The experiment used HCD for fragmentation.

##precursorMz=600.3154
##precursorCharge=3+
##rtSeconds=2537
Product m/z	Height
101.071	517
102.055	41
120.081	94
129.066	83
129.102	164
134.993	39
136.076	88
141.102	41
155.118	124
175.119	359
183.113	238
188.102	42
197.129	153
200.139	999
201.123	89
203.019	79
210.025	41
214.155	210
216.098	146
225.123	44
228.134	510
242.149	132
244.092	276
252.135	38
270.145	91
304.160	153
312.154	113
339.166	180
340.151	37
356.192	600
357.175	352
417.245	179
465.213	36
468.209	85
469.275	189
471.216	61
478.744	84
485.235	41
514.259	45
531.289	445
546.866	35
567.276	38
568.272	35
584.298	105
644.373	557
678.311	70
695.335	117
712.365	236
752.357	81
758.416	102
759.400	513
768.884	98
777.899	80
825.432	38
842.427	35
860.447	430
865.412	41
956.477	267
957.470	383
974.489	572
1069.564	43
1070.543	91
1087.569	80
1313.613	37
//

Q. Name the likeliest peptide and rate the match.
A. NLQIDQINTDLNLER - 0.99

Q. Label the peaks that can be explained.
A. imm Q (101.07), imm E (102.06), y1+ (175.12), internal NT-CO (188.10), a2+ (200.14), internal LQ-CO (214.16), internal NT (216.10), b2+ (228.13), internal LQ (242.15), internal DQ (244.09), y2+ (304.16), b3-NH3+ (339.17), b3+ (356.19), internal QID (357.18), y3+ (417.25), b4+ (469.28), internal DQIN (471.22), y8-H2O++ (478.74), internal QIDQ (485.24), y4-NH3+ (514.26), y4+ (531.29), b5-NH3+ (567.28), b5+ (584.30), y5+ (644.37), b6-NH3+ (695.34), b6+ (712.37), y6+ (759.40), y7+ (860.45), y8-H2O+ (956.48), y8-NH3+ (957.47), y8+ (974.49), y9-H2O+ (1069.56), y9-NH3+ (1070.54), y9+ (1087.57)

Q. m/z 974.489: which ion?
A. At m/z 974.489: y8+, corresponding to the last 8 residues (NTDLNLER), charge 1+.

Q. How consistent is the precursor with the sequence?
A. +1.3 ppm, based on a calculated m/z of 600.3146.

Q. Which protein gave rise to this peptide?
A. Myosin-9 (MYH9, P35579), residues 1756 to 1770.

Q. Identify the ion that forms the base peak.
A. At m/z 200.139 the ion is a2+, which denotes the first 2 residues (NL), charge 1+, minus CO.